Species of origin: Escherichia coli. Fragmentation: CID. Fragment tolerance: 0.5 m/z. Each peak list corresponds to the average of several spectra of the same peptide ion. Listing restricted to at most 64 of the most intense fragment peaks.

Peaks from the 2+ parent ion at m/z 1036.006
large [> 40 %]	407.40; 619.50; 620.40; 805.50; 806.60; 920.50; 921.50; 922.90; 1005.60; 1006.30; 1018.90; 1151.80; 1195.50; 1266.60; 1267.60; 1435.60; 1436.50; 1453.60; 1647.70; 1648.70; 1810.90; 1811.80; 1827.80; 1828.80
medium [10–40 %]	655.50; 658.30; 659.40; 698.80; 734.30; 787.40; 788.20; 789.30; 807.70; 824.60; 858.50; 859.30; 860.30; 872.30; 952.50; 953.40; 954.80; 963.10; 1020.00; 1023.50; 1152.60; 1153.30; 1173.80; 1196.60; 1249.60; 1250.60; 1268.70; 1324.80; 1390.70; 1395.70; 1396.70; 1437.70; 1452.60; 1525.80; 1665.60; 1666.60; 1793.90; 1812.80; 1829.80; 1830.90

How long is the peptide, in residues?
18 residues long.

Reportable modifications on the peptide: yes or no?
Negative.

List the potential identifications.
1) QVTSMEEAFKDADIVYPK	very high

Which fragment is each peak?
y3 407.40, y5 619.50, y5 13C 620.40, b6-H2O 658.30, b6-NH3 659.40, y12^2 698.80, y6 734.30, b7-H2O 787.40, y7 or b7 805.50, b8-H2O 858.50, b8-NH3 859.30, y15^2 872.30, y8 920.50, y8 13C 921.50, y16^2 922.90, b17^2 or y17-H2O^2 963.10, b9 1023.50, b10 1151.80, y10 1195.50, y10 13C 1196.60, y11 or b11 1266.60, y12 1395.70, b13 1452.60, b13 13C 1453.60, b16 1827.80, b16 13C 1828.80